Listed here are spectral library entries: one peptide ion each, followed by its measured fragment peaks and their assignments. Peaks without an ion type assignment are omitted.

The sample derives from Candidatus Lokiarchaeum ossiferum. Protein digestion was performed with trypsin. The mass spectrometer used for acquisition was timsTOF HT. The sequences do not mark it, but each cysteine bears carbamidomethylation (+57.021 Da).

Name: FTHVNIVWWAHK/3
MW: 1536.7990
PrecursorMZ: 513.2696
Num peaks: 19
284.170 25 y2
300.151 5 b5^2+
386.179 21 b3
413.723 5 y6^2+
444.206 6 internal WWA
523.280 6 y4-18
541.289 39 y4
581.260 14 internal WWAH
581.290 6 b5-18
582.270 5 b5-17
599.291 57 b5
645.348 8 y10^2+
684.378 16 a6
694.365 5 b6-18
695.351 8 b6-17
712.377 88 b6
727.369 100 y5
811.446 28 b7
826.435 12 y6
P(correct): 0.99

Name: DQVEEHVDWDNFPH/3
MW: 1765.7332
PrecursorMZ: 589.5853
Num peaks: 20
419.187 8 b7^2+
495.217 21 internal VEEH
514.242 21 y4
583.755 10 y9^2+
583.906 10 parent-17^3+
584.222 12 b5-17
629.267 25 y5
639.262 7 y10-18^2+
648.271 7 y10^2+
703.785 12 y11-18^2+
704.294 32 y11-17^2+
712.797 57 y11^2+
713.293 60 y11^2+ iso1
753.824 11 y12-17^2+
762.335 100 y12^2+
815.353 10 y6
817.844 24 y13-17^2+
819.351 9 b7-18
930.369 9 y7
931.377 10 y7 iso1
P(correct): 0.99

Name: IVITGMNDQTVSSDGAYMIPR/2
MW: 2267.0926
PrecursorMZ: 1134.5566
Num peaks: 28
272.169 76 y2
385.254 100 y3
427.293 15 b4
484.305 14 b5
516.294 13 y4
615.344 16 b6
679.366 71 y5
729.403 19 b7
807.408 32 y7
818.384 11 y15-18^2+
844.428 45 b8
912.894 16 y17-17^2+
922.433 14 y8
971.937 22 y18^2+
1009.480 28 y9
1019.490 12 y19-18^2+
1028.481 50 y19^2+
1028.983 95 y19^2+ iso1
1073.514 18 b10
1096.495 50 y10
1125.544 13 parent-18^2+
1126.034 25 parent-17^2+
1154.588 24 b11-18
1172.593 55 b11
1195.584 34 y11
1241.595 11 b12-18
1259.613 12 b12
1260.618 15 b12 iso1
P(correct): 0.99

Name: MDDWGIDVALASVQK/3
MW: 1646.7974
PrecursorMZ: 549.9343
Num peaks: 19
258.146 16 y2-17
275.167 15 y2
362.096 9 b3
461.272 15 y4
472.217 8 internal DWGI
520.188 21 a4
532.306 100 y5
548.177 13 b4
605.197 86 b5
645.391 82 y6
699.406 8 y7-17
716.429 52 y7
718.291 20 b6
815.301 8 b7-18
815.502 19 y8
816.307 8 b7-18 iso1
833.314 89 b7
932.378 13 b8
1003.418 13 b9
P(correct): 0.99